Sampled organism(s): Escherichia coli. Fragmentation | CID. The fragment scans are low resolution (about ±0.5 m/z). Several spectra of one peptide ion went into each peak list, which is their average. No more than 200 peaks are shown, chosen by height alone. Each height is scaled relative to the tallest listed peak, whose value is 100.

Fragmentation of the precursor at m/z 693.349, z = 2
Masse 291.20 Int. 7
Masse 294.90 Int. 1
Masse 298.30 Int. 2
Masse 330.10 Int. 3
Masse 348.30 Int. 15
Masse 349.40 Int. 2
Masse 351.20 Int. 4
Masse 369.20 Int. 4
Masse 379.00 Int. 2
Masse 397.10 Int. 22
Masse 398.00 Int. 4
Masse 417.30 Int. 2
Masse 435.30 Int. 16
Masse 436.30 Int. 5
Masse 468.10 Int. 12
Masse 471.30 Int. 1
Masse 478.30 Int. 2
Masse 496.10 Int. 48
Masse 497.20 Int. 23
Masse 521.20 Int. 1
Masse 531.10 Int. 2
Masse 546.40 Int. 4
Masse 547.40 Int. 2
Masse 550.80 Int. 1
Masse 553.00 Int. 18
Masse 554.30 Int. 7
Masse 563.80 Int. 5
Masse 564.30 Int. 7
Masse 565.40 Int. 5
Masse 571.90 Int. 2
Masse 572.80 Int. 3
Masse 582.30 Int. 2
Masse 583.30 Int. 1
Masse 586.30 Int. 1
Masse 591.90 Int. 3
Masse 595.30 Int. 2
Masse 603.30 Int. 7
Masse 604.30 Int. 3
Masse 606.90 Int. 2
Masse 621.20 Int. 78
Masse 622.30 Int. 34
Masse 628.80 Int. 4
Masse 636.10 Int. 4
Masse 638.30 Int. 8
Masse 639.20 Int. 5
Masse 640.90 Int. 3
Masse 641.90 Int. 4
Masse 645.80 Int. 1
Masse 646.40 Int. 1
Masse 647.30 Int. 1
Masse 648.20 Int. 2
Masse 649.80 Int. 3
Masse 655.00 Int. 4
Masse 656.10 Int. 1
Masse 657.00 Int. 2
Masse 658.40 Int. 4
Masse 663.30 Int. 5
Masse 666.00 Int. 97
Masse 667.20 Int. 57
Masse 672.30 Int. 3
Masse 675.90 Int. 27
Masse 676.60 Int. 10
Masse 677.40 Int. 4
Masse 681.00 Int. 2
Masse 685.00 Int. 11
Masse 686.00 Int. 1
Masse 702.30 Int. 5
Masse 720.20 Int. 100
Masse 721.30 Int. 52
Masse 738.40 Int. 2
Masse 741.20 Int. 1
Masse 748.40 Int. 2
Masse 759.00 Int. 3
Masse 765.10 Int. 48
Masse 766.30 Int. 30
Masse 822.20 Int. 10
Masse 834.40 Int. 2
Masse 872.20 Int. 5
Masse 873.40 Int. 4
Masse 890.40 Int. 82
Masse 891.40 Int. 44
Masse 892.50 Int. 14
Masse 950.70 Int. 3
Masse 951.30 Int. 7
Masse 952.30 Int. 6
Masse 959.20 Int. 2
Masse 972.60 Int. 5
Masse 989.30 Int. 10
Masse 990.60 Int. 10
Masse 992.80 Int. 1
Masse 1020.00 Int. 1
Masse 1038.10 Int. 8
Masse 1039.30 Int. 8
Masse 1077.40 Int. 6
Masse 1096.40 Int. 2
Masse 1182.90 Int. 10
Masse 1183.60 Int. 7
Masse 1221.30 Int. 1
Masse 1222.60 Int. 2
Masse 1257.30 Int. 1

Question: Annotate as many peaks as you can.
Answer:
720.20 y_8
666.00 b_7
890.40 y_10
621.20 y_7
721.30 y_8 M+1
765.10 b_8
496.10 b_5
891.40 y_10 M+1
622.30 y_7 M+1
397.10 b_4
553.00 b_6
435.30 y_5
348.30 y_4
468.10 a_5
989.30 y_11
822.20 b_9
638.30 a_7 or y_14²⁺
291.20 y_3
564.30 y_6
951.30 b_10
1077.40 b_12-H2O
702.30 y_8-H2O
436.30 y_5 M+1
398.00 b_4 M+1
330.10 y_4-H2O
648.20 b_7-H2O
748.40 b_8-NH3

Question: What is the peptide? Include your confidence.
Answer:
1) Q(-17.03)GEVVGIVGESGSGK, 99%

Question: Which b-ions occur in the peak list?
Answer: b4, b5, b6, b7, b8, b9 and b10.